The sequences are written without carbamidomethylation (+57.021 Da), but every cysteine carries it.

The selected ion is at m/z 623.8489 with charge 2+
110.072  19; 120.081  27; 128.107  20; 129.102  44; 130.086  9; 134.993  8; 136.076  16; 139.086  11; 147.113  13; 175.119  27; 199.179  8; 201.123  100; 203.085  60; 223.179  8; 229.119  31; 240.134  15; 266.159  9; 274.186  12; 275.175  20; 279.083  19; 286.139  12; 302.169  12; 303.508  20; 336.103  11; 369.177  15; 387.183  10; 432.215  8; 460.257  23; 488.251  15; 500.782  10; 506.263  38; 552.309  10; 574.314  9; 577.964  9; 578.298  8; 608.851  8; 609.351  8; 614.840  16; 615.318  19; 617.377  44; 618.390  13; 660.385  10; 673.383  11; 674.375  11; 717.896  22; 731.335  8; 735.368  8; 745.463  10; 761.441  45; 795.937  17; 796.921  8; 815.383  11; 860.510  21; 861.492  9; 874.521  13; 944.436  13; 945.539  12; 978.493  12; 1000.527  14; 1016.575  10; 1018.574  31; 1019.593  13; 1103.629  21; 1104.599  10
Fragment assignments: 201.123: a2; 761.441: y7; 129.102: y1-H2O; 1018.574: y10; 229.119: b2; 860.510: y8; 614.840: precursor-H2O²⁺; 369.177: b4-H2O; 147.113: y1; 302.169: int(TVT); 286.139: b3; 660.385: y6; 387.183: b4; 500.782: y10-H2O²⁺; 130.086: y1-NH3
Match: DLGTVTTDLALK [confident, 99%]
Formula: C54H95N13O20
Calculated mass: 1245.6816 Da
Matched intensity: 33%
Bond coverage: 6 of 11
Measured neutral mass: 1245.683 Da

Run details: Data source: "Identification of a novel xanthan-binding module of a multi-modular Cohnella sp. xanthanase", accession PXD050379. Taxon: Cohnella sp. Sample conditions: strain: 56 VKM B-36720; genome: JAZDQE000000000; material: culture supernatant (secretome); extract: in-gel tryptic digest. Proteins were proteolysed with trypsin. MS instrument: Q Exactive HF | fragmentation: HCD.